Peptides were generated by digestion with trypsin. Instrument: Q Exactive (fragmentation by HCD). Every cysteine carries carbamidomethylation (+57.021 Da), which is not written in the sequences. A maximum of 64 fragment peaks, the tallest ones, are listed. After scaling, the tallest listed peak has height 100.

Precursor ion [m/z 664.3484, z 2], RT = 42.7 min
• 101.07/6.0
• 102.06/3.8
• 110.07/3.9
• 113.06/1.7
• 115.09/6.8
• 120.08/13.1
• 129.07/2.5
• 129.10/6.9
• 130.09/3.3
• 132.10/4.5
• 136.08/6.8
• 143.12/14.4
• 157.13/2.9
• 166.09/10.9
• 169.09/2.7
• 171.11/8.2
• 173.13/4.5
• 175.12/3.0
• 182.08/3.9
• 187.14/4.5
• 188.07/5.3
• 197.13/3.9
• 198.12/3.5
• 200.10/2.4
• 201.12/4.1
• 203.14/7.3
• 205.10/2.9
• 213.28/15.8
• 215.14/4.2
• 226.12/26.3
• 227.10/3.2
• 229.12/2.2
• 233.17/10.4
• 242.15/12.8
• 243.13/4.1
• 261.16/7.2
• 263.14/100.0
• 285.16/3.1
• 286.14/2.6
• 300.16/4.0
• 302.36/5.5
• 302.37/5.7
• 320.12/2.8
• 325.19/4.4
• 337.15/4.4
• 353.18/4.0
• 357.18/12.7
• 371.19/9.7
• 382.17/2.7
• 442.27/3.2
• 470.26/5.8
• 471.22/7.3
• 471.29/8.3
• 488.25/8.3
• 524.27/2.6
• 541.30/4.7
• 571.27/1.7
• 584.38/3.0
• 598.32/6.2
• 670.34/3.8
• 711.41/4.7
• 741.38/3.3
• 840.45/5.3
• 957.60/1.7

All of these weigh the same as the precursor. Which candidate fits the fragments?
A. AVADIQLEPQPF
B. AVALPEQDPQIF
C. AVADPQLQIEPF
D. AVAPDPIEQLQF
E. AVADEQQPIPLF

A, sequence AVADIQLEPQPF.

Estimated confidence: very strong
Peak labels:
mz,ion
101.07,imm(Q)
102.06,imm(E)
120.08,imm(F)
143.12,a2
166.09,y1
171.11,b2
198.12,int PQ-CO
201.12,int DI-CO
215.14,int LE-CO
226.12,int PQ
227.10,int EP
229.12,int DI
242.15,b3
243.13,int LE
263.14,y2
286.14,int VAD
300.16,int ADI
353.18,int QLE-H2O
357.18,b4
371.19,int QLE
442.27,a5
470.26,b5
471.22,y4-NH3
488.25,y4
598.32,b6
711.41,b7
840.45,b8